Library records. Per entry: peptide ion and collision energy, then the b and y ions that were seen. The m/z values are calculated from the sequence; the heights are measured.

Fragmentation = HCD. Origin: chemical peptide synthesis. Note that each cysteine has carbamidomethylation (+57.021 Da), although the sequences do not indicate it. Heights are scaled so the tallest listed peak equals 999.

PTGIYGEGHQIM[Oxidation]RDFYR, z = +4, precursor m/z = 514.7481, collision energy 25
199.108 272 b2
446.884 272 y10³⁺
508.905 91 y12³⁺
563.260 454 y13³⁺
572.782 182 y8²⁺
600.954 91 y14³⁺
619.962 999 y15³⁺
641.311 91 y9²⁺
653.644 818 y16³⁺
669.822 182 y10²⁺
762.854 272 y12²⁺
844.386 272 y13²⁺

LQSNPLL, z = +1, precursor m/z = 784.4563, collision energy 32
242.150 639 b2
245.186 110 y2
329.182 110 b3
342.239 999 y3
443.225 170 b4
456.282 100 y4
540.278 120 b5
543.314 40 y5
653.362 70 b6

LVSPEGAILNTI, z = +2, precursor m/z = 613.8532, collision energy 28
132.102 370 y1
213.160 949 b2
233.150 999 y2
300.192 529 b3
347.193 270 y3
460.277 150 y4
526.287 70 b5
573.361 150 y5
654.346 549 b7
767.430 649 b8
880.514 300 b9
927.515 230 y9
994.557 320 b10
1014.547 160 y10
1095.604 190 b11

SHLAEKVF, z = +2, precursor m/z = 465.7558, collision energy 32
166.086 200 y1
225.098 999 b2
265.155 70 y2
338.182 380 b3
383.216 120 b7²⁺
393.250 80 y3
409.219 210 b4
422.240 80 y7²⁺
522.292 10 y4
538.262 260 b5
593.329 60 y5
666.357 120 b6
706.413 90 y6
765.425 50 b7